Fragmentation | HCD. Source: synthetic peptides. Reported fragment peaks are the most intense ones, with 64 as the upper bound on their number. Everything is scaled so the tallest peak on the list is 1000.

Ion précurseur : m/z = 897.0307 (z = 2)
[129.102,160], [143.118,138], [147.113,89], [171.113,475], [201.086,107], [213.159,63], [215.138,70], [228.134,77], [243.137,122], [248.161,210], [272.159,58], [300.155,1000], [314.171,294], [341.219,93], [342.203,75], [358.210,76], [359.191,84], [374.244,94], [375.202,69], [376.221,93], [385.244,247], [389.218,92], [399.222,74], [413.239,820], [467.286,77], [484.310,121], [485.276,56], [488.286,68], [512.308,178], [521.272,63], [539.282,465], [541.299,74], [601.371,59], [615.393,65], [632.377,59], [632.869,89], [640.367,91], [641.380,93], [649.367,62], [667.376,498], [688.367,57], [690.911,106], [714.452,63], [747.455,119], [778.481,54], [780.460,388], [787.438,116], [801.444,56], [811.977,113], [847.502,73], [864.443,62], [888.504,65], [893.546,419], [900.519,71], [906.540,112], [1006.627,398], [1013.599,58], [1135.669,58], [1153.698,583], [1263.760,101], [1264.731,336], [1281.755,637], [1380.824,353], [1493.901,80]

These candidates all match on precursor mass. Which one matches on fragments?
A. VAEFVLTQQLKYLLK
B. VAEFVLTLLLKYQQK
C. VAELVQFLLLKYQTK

C, which is VAELVQFLLLKYQTK. b and y ions matched to peaks: 7 for A, 7 for B and 25 for C.

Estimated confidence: high, 99%
Interpreted peaks:
147.113,y1 +K
248.161,y2 +T
376.221,y3 +Q
539.282,y4 +Y
667.376,y5 +K
780.460,y6 +L
893.546,y7 +L
1006.627,y8 +L
1153.698,y9 +F
1281.755,y10 +Q
641.380,y10 2+
1380.824,y11 +V
690.911,y11 2+
1493.901,y12 +L
747.455,y12 2+
811.977,y13 2+ +E
847.502,y14 2+ +A
171.113,b2 +VA
300.155,b3 +E
413.239,b4 +L
512.308,b5 +V
640.367,b6 +Q
787.438,b7 +F
900.519,b8 +L
1013.599,b9 +L
129.102,y1-H2O
358.210,y3-H2O
359.191,y3-NH3
521.272,y4-H2O
649.367,y5-H2O
1263.760,y10-H2O
1264.731,y10-NH3
632.377,y10-H2O 2+
632.869,y10-NH3 2+
143.118,a2
272.159,a3
385.244,a4
484.310,a5
201.086,int. AE
213.159,int. LV
228.134,int. VQ
314.171,int. AEL
341.219,int. LVQ
342.203,int. ELV
374.244,int. FLL
375.202,int. VQF
389.218,int. QFL
488.286,int. LVQF